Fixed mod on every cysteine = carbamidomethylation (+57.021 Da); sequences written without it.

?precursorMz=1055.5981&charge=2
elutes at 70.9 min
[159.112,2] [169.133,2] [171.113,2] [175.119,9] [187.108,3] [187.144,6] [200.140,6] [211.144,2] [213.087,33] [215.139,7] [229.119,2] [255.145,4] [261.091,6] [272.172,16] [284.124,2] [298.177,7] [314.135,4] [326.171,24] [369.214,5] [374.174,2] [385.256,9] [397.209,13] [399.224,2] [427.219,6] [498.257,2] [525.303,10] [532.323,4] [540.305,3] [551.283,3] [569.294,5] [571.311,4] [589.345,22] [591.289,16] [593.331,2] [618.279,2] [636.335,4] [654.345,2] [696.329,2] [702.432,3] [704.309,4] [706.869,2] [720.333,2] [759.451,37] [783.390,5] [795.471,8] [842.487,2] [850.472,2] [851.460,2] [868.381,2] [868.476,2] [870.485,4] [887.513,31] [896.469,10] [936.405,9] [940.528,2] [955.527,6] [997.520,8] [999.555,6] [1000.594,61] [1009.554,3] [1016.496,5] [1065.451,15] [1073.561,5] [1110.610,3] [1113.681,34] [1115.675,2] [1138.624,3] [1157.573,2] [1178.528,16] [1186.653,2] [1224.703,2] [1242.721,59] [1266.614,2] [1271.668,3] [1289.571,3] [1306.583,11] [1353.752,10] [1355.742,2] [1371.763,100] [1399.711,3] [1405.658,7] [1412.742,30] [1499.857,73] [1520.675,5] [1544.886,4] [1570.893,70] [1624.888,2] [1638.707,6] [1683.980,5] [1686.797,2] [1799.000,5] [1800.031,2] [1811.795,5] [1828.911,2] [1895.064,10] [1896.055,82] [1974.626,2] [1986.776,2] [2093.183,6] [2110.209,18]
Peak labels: 171.11 (GI internal) | 175.12 (y1) | 187.14 (a2) | 200.14 (AK internal) | 211.14 (IP internal) | 213.09 (PD internal) | 215.14 (b2) | 229.12 (DI internal) | 255.15 (y2-NH3) | 272.17 (y2) | 314.14 (TPD internal) | 326.17 (PDI internal) | 385.26 (y3) | 397.21 (PDIA internal) | 399.22 (a4) | 427.22 (b4) | 525.30 (PDIAK internal) | 532.32 (y4) | 540.31 (b5) | 589.35 (y5) | 593.33 (b6-H2O) | 654.35 (PDIAKE internal) | 702.43 (y6) | 759.45 (y7) | 842.49 (y15++) | 850.47 (b8-H2O) | 868.48 (b8) | 870.49 (y8-NH3) | 887.51 (y8) | 997.52 (b9) | 1000.59 (y9) | 1110.61 (b10) | 1113.68 (y10) | 1224.70 (y11-H2O) | 1242.72 (y11) | 1353.75 (y12-H2O) | 1371.76 (y12) | 1499.86 (y13) | 1570.89 (y14) | 1683.98 (y15) | 1799.00 (y16) | 1896.06 (y17)
Candidates:
1. ITPDIAKEEILQGIGFIPR - 99%
PTMs: none; Molecular formula: C97H160N24O28; Error: -0.8 ppm; Matched intensity: 72%; Bonds covered: 17 of 18; Protein match: Serine--tRNA ligase (serS, A0A0B7GRK3); Measured neutral mass: 2109.182 Da

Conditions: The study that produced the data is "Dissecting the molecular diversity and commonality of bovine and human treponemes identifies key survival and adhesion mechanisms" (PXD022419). The sample: organism: Treponema phagedenis; material: cell pellet. Digestion: trypsin. Instrument used: Q Exactive.